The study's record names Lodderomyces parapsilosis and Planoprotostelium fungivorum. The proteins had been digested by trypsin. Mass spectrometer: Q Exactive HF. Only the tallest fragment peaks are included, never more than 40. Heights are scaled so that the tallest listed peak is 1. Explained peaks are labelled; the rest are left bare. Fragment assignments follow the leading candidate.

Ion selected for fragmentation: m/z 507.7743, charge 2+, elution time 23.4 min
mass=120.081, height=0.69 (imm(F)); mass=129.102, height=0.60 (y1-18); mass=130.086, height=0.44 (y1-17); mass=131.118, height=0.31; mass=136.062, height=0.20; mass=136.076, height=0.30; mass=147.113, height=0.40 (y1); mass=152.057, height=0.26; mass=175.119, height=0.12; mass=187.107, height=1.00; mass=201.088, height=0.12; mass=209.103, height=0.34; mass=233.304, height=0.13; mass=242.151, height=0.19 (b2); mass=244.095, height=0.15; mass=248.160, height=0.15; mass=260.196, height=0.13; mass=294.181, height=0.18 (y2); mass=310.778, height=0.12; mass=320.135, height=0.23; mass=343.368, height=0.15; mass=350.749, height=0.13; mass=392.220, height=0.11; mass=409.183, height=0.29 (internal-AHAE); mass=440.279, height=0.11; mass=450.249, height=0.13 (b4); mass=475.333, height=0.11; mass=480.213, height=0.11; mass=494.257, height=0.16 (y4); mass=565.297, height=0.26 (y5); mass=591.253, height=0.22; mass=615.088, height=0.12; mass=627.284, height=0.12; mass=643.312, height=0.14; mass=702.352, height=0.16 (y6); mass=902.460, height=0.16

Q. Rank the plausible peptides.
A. IQAHAEAFK (0.99)

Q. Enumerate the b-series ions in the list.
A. b2 and b4.